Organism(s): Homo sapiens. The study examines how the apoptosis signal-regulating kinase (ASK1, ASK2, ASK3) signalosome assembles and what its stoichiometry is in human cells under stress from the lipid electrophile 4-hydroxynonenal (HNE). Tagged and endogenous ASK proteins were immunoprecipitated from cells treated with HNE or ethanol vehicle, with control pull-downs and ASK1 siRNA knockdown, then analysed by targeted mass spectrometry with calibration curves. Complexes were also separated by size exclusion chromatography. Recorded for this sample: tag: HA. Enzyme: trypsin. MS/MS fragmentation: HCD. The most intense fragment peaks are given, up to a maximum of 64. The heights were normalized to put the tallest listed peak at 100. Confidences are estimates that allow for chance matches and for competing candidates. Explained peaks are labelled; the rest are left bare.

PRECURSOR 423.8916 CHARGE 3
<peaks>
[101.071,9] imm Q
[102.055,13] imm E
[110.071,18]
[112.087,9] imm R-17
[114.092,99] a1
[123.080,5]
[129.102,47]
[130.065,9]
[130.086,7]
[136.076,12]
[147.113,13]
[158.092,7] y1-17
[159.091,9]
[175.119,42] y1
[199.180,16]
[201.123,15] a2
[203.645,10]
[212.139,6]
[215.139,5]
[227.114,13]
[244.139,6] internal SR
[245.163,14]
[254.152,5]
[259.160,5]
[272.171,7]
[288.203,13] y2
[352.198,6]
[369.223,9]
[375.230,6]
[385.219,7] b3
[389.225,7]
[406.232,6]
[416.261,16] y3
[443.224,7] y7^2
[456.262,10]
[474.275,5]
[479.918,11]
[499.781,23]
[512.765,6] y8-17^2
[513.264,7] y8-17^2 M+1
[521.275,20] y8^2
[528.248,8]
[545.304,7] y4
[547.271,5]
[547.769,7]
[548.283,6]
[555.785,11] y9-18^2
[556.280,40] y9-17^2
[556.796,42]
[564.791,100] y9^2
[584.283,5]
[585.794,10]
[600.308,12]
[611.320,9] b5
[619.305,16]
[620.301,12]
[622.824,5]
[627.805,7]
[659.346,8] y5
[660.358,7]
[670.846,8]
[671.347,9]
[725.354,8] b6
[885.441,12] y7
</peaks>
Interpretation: [Acetyl]-VSRPENEQLR, 99%
Modified residues: acetylation on the N-terminus; Formula: C52H88N18O19; Calculated monoisotopic mass: 1268.6473 Da; Precursor mass error: +4.4 ppm; Matched intensity: 51%; Bond coverage: 8 of 9; Protein match: Protein LSM14 homolog A (LSM14A, Q8ND56); Location: 244-253; Species: Homo sapiens; Measured neutral mass: 1268.653 Da; Order taken from the database: P4-E5